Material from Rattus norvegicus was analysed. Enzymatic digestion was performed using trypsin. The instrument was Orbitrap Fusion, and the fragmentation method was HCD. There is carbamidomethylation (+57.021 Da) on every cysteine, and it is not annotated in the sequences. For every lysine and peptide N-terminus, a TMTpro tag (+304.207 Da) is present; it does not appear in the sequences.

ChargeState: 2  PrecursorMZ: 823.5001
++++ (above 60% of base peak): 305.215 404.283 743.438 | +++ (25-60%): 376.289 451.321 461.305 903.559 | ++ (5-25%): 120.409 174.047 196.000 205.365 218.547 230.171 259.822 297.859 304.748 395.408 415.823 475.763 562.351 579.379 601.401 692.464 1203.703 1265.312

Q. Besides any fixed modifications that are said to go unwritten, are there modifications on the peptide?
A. None.

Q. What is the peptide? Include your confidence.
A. VGPANPNLQK (confidence 99%)

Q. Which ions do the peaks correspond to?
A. 305.22 = whole tag, 376.29 = a1, 404.28 = b1, 451.32 = y1, 461.31 = b2, 562.35 = y2-NH3, 579.38 = y2, 692.46 = y3, 743.44 = b5, 903.56 = y5

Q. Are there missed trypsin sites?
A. It has none.

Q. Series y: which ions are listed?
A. y1, y2, y3 and y5.